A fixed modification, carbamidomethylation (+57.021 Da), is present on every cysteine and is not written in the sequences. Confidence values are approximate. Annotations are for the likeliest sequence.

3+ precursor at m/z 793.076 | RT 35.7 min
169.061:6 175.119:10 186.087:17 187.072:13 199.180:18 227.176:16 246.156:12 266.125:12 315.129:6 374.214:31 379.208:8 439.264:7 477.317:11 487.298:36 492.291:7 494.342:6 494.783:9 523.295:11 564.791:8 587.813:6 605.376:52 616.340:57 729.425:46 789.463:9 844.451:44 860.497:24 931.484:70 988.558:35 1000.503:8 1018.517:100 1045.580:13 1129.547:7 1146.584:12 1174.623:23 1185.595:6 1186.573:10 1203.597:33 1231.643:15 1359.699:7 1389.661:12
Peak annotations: 169.06 is internal GE-H2O, 175.12 is y1, 186.09 is internal QG, 187.07 is internal GE, 199.18 is a2, 227.18 is b2, 246.16 is y2, 266.13 is internal HQ, 315.13 is internal QGE, 374.21 is y3, 379.21 is internal IHQ, 477.32 is b4, 487.30 is y4, 492.29 is internal LIHQ, 494.78 is b9++, 523.30 is b10++, 564.79 is y10-H2O++, 587.81 is b11++, 605.38 is b5, 616.34 is y5, 729.43 is y6, 789.46 is b7, 844.45 is y7, 860.50 is b8, 931.48 is y8, 988.56 is b9, 1000.50 is y9-H2O, 1018.52 is y9, 1045.58 is b10, 1129.55 is y10-NH3, 1146.58 is y10, 1174.62 is b11, 1185.60 is y11-H2O, 1186.57 is y11-NH3, 1203.60 is y11, 1231.64 is b12, 1359.70 is b13, 1389.66 is y13
Potential peptides:
* ILIHQPSAQGEGQSSDIEIQAR (moderate)
* ILIHQPSAQGEGQSSDLEIQAR (very weak)
Precursor neutral mass: 2376.206 Da

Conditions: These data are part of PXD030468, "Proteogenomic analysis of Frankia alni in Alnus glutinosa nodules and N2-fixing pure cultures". Organism: Frankia alni. Conditions of this sample: strain: ACN14a. Digestion enzyme: trypsin. MS instrument: Q Exactive HF.